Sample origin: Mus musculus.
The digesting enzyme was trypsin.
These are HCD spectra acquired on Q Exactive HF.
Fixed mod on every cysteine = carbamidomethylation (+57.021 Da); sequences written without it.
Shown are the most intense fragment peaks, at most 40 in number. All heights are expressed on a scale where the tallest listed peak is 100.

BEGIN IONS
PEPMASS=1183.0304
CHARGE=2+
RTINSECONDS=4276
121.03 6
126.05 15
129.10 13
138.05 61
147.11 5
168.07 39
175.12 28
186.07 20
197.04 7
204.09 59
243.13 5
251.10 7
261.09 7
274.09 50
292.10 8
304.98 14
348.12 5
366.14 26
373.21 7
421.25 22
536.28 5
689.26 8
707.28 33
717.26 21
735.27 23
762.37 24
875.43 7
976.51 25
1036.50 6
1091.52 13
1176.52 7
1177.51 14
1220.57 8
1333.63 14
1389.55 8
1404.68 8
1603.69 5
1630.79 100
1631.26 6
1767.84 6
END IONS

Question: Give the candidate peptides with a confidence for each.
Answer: SYMESHPEALEDTLPEDFVR - 0.99

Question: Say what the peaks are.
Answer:
* 175.12 = y1
* 243.13 = int(LE)
* 251.10 = b2
* 261.09 = int(ME)
* 348.12 = int(MES)
* 421.25 = y3
* 536.28 = y4
* 717.26 = b6-H2O
* 735.27 = b6
* 762.37 = y6
* 875.43 = y15-H2O++
* 976.51 = y8
* 1091.52 = y9
* 1220.57 = y10
* 1333.63 = y11
* 1389.55 = b12
* 1404.68 = y12
* 1603.69 = b14
* 1630.79 = y14
* 1767.84 = y15

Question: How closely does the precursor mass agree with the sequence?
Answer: The m/z should be 1183.0363 in theory, so the error is -5.0 ppm.